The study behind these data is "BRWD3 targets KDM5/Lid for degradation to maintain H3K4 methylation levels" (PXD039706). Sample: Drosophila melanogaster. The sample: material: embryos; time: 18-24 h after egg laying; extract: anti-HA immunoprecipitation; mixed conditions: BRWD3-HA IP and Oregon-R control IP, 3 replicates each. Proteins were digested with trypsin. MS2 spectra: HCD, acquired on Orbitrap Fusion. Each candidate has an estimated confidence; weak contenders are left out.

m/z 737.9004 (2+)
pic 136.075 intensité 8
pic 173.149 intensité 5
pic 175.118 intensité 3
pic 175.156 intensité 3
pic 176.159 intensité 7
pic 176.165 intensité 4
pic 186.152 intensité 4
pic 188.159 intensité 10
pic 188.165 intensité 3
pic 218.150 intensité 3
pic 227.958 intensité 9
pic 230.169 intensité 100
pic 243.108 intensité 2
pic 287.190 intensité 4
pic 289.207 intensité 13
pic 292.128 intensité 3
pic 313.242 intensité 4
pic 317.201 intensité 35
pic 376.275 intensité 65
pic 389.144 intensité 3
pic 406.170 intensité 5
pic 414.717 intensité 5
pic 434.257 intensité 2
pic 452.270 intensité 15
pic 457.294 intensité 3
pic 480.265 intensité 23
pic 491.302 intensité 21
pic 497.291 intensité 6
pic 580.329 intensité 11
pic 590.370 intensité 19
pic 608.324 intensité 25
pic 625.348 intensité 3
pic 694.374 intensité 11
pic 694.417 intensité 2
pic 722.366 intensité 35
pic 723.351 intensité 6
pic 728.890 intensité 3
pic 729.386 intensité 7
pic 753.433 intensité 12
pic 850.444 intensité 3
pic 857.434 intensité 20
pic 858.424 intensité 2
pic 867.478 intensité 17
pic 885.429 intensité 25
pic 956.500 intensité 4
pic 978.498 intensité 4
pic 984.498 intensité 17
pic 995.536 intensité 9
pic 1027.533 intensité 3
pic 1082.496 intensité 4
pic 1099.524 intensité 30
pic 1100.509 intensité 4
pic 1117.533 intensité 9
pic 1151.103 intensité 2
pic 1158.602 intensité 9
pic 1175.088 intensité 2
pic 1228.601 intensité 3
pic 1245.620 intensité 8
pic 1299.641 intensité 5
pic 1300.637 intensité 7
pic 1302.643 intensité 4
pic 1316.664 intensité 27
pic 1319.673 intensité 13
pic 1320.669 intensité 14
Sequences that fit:
- [TMT6plex]-SYQNYVDK[TMT6plex] (very strong, 99%)
Explained intensity: 74%; Backbone bonds with an ion: 7 of 7; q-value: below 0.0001; From protein: Protein ROP (Rop, Q07327); Organism: Drosophila melanogaster; Neutral mass: 1473.786 Da; Residues whose order the peaks leave open: none
Peak labels: intact tag = 230.169, y1 = 376.275, b4 = 722.366, b1 = 317.201, b7 = 1099.524, b5 = 885.429, b3 = 608.324, b2 = 480.265, y2 = 491.302, a5 = 857.434, y3 = 590.370, b6 = 984.498, y5 = 867.478, a2 = 452.270, a1 = 289.207, y4 = 753.433, a4 = 694.374, a3 = 580.329, y6 = 995.536, y7 = 1158.602, imm Y = 136.075, parent-NH3++ = 729.386, YQN internal = 406.170, b7-NH3 = 1082.496, a6 = 956.500, parent-H2O++ = 728.890, YQ internal = 292.128, y5-NH3 = 850.444, QN internal = 243.108